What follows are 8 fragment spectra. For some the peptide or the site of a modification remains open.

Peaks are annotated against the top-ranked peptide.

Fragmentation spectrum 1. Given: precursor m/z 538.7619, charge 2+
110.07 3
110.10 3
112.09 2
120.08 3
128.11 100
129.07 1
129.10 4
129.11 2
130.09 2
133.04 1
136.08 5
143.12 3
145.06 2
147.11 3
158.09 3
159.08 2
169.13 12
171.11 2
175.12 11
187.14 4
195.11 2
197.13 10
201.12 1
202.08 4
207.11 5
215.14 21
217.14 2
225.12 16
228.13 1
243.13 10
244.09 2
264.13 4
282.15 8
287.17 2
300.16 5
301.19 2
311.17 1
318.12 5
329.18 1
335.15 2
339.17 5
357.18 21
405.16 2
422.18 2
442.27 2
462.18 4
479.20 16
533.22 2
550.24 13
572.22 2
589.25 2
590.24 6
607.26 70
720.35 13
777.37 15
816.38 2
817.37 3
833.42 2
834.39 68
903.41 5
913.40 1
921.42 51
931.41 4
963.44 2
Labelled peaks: 112.09 [Imm-R-NH3] | 128.11 [a1] | 129.07 [internal-GA] | 129.11 [Imm-R] | 133.04 [Imm-C(cam)] | 143.12 [internal-GL-CO] | 145.06 [internal-SG] | 158.09 [y1-NH3] | 171.11 [internal-GL] | 175.12 [y1] | 202.08 [internal-SGG] | 215.14 [a2] | 225.12 [b2-H2O] | 228.13 [internal-GGL] | 243.13 [b2] | 282.15 [b3-H2O] | 300.16 [b3] | 318.12 [y2-NH3] | 329.18 [a4] | 335.15 [y2] | 339.17 [b4-H2O] | 357.18 [b4] | 405.16 [y3-NH3] | 422.18 [y3] | 462.18 [y4-NH3] | 479.20 [y4] | 533.22 [y5-NH3] | 550.24 [y5] | 589.25 [y6-H2O] | 590.24 [y6-NH3] | 607.26 [y6] | 720.35 [y7] | 777.37 [y8] | 816.38 [y9-H2O] | 817.37 [y9-NH3] | 834.39 [y9] | 903.41 [y10-H2O] | 921.42 [y10]
Proposed sequence: (ac)-LSGGLGAGSC(cam)R, probability 85%
Formula: C42H73N15O16S; Precursor mass error: +1.1 ppm; Intensity explained: 86%

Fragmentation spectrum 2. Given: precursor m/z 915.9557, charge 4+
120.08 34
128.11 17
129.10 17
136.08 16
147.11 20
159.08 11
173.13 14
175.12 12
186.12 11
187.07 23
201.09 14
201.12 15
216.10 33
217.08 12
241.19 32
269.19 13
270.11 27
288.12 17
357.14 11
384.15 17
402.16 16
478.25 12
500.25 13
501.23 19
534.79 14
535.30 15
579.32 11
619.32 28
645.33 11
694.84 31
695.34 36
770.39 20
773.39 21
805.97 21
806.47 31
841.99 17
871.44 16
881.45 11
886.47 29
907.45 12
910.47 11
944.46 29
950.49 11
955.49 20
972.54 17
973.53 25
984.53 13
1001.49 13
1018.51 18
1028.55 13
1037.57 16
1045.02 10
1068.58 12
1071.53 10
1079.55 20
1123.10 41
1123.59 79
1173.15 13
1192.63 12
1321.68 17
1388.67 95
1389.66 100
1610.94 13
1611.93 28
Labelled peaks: 120.08 [Imm-F] | 128.11 [a1] | 129.10 [y1-H2O] | 136.08 [Imm-Y] | 147.11 [y1] | 241.19 [a2] | 269.19 [b2] | 270.11 [internal-AES-H2O] | 288.12 [internal-AES] | 619.32 [y6] | 645.33 [b5] | 694.84 [y13++] | 695.34 [y13++ 13C] | 773.39 [b6] | 881.45 [y8] | 886.47 [b7] | 907.45 [y17-NH3++] | 944.46 [y18++] | 955.49 [b8-H2O] | 1001.49 [y9-NH3] | 1018.51 [y9] | 1068.58 [b9-H2O] | 1071.53 [y21-NH3++] | 1388.67 [y13] | 1389.66 [y13 13C]
Proposed sequence: (ac)-LITQM(ox)QLSLAESEASLGNTNIPASDHYVGPNGFK, probability 35%

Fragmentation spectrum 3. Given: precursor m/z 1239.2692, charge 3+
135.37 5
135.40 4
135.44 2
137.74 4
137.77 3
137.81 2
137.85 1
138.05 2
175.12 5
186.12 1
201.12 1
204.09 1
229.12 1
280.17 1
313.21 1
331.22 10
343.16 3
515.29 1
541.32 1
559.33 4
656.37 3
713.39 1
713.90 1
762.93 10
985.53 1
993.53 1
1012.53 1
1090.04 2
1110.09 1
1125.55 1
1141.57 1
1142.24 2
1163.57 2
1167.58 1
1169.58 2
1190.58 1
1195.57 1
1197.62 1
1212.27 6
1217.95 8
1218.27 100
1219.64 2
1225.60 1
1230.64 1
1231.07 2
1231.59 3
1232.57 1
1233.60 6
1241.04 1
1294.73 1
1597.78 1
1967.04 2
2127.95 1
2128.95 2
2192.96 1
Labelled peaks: 175.12 [y1] | 201.12 [a2] | 229.12 [b2] | 280.17 [y4++] | 313.21 [y2-H2O] | 331.22 [y2] | 343.16 [b3] | 541.32 [y4-H2O] | 559.33 [y4] | 656.37 [y11++] | 713.39 [y12++] | 713.90 [y12++ 13C] | 762.93 [y13++] | 1167.58 [b12-CH4SO] | 1231.59 [b12] | 1233.60 [precursor-NH3+++] | 1294.73 [y11-NH3] | 2127.95 [b19-CH4SO] | 2128.95 [b19-CH4SO 13C]
Proposed sequence: VENVASSSGPM(ox)RW(ox)WQSQNDVNPVSLQLDLDRR, probability 15%; VENVASSSGPM(ox)RWW(ox)QSQNDVNPVSLQLDLDRR, probability 15%

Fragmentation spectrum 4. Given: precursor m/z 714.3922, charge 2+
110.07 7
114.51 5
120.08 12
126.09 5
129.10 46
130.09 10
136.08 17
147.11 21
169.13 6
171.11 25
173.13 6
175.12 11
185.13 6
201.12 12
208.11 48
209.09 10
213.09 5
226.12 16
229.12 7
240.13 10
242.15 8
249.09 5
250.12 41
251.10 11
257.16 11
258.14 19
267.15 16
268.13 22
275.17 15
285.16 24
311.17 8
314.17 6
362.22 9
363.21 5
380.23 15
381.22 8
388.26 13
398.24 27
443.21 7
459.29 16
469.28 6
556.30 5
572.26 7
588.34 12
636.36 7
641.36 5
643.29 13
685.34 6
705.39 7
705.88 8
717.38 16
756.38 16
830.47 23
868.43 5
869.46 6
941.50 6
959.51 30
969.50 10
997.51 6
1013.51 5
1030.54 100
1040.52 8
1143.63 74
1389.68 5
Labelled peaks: 129.10 [y1-H2O] | 130.09 [y1-NH3] | 147.11 [y1] | 185.13 [internal-LA] | 242.15 [internal-LQ] | 257.16 [a2] | 258.14 [y2-NH3] | 267.15 [b2-H2O] | 268.13 [b2-NH3] | 275.17 [y2] | 285.16 [b2] | 314.17 [internal-LAE] | 380.23 [b3-H2O] | 381.22 [b3-NH3] | 388.26 [y3] | 398.24 [b3] | 459.29 [y4] | 469.28 [b4] | 588.34 [y5] | 636.36 [y11++] | 705.39 [precursor-H2O++] | 705.88 [precursor-NH3++] | 717.38 [y6] | 830.47 [y7] | 941.50 [y8-H2O] | 959.51 [y8] | 1013.51 [y9-NH3] | 1030.54 [y9] | 1040.52 [b9] | 1143.63 [y10]
Proposed sequence: (ac)-NKLAELEEALQK, probability 90%
Formula: C62H106N16O22; Precursor mass error: +2.2 ppm; Intensity explained: 61%

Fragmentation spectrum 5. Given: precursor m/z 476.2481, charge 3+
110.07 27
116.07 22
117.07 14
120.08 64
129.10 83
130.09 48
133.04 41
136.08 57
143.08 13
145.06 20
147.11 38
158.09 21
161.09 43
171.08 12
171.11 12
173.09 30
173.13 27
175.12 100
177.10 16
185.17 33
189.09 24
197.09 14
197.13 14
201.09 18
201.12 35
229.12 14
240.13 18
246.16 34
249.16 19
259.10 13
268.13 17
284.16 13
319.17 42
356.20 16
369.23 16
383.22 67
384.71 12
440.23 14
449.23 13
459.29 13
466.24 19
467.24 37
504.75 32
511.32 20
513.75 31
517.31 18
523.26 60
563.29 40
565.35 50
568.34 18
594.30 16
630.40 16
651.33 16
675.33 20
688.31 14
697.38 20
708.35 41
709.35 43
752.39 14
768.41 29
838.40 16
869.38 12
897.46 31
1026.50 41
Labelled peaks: 110.07 [Imm-H] | 158.09 [y1-NH3] | 161.09 [a2] | 171.08 [b2-H2O] | 175.12 [y1] | 189.09 [b2] | 246.16 [y2] | 284.16 [b3-H2O] | 383.22 [y3] | 384.71 [y6++] | 440.23 [y7-H2O++] | 449.23 [y7++] | 504.75 [y8-H2O++] | 513.75 [y8++] | 523.26 [internal-AEK(cam)H] | 563.29 [y9++] | 568.34 [y4] | 697.38 [y5] | 768.41 [y6] | 897.46 [y7] | 1026.50 [y8]
Proposed sequence: TSLVEEAEK(cam)HAR, probability 70%

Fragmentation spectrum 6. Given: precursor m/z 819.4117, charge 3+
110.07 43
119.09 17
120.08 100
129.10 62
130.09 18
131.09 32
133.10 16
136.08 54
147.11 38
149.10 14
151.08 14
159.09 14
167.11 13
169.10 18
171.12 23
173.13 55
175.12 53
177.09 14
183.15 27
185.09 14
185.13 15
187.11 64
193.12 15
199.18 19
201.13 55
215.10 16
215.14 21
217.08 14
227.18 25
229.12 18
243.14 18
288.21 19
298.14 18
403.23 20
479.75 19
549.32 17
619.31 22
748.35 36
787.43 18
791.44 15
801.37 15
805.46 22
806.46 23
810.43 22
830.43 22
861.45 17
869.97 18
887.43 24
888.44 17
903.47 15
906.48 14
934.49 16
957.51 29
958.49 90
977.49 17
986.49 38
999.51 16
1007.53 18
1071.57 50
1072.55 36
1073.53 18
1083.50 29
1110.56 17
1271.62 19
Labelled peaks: 175.12 [y1] | 403.23 [y3] | 479.75 [y8++] | 619.31 [y5] | 748.35 [y6] | 861.45 [y7] | 887.43 [b8] | 958.49 [y8] | 986.49 [b9] | 1072.55 [y9] | 1271.62 [b12]
Proposed sequence: KANDITDEVLDGLNPIQ(deam)TDVER, probability 90%
Formula: C103H170N28O41; Precursor mass error: +2.2 ppm; Intensity explained: 22%

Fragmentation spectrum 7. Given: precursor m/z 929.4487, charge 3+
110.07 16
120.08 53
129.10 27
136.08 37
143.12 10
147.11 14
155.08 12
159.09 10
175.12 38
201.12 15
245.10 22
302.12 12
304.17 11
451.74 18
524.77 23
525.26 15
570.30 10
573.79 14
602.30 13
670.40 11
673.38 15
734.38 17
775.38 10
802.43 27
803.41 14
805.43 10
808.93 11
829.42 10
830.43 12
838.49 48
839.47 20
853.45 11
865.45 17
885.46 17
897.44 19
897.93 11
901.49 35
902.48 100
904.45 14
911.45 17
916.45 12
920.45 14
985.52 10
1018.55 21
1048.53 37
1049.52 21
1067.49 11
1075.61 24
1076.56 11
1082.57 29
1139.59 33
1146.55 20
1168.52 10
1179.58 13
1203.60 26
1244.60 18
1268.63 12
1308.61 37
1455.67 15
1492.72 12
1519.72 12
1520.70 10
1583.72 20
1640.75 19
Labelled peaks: 120.08 [Imm-F] | 175.12 [y1] | 304.17 [y2] | 524.77 [b8++] | 525.26 [y9++] | 573.79 [y10++] | 602.30 [y11++] | 673.38 [b5] | 802.43 [b6] | 803.41 [y7-H2O] | 901.49 [b7] | 1048.53 [b8] | 1049.52 [y9] | 1146.55 [y10] | 1179.58 [b9] | 1203.60 [y11] | 1308.61 [b10] | 1455.67 [b11] | 1583.72 [b12] | 1640.75 [b13]
Proposed sequence: RFQLQEVM(ox)MEFQGPMPAGM(diox)LIER, probability 65%; RFQLQEVM(ox)MEFQGPM(diox)PAGMLIER, probability 20%

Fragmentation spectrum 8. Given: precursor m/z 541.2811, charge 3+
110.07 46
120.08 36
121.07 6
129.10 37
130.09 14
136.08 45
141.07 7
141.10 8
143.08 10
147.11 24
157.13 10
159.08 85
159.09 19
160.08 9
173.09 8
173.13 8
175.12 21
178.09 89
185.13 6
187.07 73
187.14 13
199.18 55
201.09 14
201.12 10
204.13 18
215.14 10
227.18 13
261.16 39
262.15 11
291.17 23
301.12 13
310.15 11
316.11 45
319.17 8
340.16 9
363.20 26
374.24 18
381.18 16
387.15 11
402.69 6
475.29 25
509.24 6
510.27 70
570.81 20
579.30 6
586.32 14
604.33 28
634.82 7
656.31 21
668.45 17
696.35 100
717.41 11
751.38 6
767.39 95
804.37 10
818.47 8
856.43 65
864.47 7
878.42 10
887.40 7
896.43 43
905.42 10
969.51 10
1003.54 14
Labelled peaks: 110.07 [Imm-H] | 129.10 [y1-H2O] | 130.09 [y1-NH3] | 136.08 [Imm-Y] | 147.11 [y1] | 178.09 [a1] | 204.13 [y2] | 261.16 [y3] | 291.17 [a2] | 310.15 [b4++] | 319.17 [b2] | 374.24 [y4] | 402.69 [b6++] | 475.29 [y5] | 570.81 [y11++] | 586.32 [y6-H2O] | 604.33 [y6] | 717.41 [y7] | 804.37 [b6] | 818.47 [y8] | 905.42 [b7] | 1003.54 [y10]
Proposed sequence: (ac)-YLYHGQTLETLGGK, probability 85%
Formula: C74H112N18O23; Precursor mass error: +4.1 ppm; Intensity explained: 34%

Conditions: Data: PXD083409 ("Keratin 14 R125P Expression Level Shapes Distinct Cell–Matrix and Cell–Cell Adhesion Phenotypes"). Organism(s): Homo sapiens. Sample details: material: integrin adhesion complexes from keratinocytes; time: 72 h culture; extract: DTBP-crosslinked integrin adhesion complex isolation, in-gel trypsin digestion. Cleaved with trypsin. The measurements were made on Q Exactive HF.